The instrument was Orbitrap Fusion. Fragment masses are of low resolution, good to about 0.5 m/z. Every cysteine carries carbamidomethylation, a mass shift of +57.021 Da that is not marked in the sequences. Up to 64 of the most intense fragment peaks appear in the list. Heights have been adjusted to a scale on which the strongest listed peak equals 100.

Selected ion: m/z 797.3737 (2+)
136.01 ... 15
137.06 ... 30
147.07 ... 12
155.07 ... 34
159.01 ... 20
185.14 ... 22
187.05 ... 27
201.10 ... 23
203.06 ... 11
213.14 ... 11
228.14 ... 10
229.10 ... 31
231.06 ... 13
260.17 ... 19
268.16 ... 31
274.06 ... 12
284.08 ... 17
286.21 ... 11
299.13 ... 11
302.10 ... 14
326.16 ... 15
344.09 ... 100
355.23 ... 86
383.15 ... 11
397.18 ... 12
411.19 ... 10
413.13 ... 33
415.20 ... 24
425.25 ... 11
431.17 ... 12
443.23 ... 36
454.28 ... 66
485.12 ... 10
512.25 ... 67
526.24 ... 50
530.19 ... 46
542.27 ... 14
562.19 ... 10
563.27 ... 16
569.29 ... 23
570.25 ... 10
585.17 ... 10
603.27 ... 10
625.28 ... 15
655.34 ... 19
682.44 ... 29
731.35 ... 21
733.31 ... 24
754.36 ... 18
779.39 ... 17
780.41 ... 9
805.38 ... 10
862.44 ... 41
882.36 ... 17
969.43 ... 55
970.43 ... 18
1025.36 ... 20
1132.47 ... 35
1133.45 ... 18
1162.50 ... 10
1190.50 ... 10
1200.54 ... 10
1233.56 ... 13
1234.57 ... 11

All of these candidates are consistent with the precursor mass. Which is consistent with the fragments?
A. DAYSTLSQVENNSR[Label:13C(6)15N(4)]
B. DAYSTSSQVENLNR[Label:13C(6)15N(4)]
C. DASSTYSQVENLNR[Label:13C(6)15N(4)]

C, that is, DASSTYSQVENLNR[Label:13C(6)15N(4)]. Matched b and y ions stand at 2 for A, 10 for B and 13 for C.

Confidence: almost certain
Peak assignments: [(185.14, "y1+"), (299.13, "y2+"), (526.24, "y4+"), (655.34, "y5+"), (754.36, "y6+"), (882.36, "y7+"), (969.43, "y8+"), (1132.47, "y9+"), (1233.56, "y10+"), (187.05, "b2+"), (274.06, "b3+"), (625.28, "b6+"), (159.01, "a2+"), (136.01, "imm(Y)"), (970.43, "y8+ M+1"), (1133.45, "y9+ M+1"), (1234.57, "y10+ M+1")]